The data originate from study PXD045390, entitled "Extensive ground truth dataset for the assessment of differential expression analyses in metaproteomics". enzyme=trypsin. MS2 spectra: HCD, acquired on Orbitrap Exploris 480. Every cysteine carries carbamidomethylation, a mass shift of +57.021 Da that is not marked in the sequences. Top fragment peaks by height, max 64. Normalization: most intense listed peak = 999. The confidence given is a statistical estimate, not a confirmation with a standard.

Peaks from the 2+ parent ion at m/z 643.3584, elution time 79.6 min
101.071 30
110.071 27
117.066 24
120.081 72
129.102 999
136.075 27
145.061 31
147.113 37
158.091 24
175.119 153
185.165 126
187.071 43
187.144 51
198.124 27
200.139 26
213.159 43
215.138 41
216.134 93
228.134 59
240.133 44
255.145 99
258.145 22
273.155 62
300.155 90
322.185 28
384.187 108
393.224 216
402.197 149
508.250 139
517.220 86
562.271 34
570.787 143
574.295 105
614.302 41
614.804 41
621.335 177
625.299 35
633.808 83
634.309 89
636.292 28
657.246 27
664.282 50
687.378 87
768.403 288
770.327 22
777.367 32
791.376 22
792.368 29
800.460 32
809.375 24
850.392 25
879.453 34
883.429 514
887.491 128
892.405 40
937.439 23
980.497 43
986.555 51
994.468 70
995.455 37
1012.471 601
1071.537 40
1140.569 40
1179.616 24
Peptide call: GEIVSLIGANGAGK [0.90]
Modifications: none; Error: -1.2 ppm; Share of listed intensity explained: 26%; Bond coverage: 7 of 13; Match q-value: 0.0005; Measured neutral mass: 1284.702 Da; Residues the ladder does not order: G1-E2, G8-G13
Assignments:
129.102 → y1-H2O
147.113 → y1
187.071 → b2
258.145 → y3-NH3
300.155 → b3
574.295 → y7
687.378 → y8
800.460 → y9
887.491 → y10
986.555 → y11
Likely co-fragmented peptide: GSKEDFLDAFR, charge 2, m/z 642.81; its peaks: b2 145.061, y1 175.119, b3 273.155, y2 322.185, y3 393.224, b4 402.197, y4 508.250, b5 517.220, y5 621.335, y6 768.403, y7 883.429, b8 892.405, y8 1012.471, y9 1140.569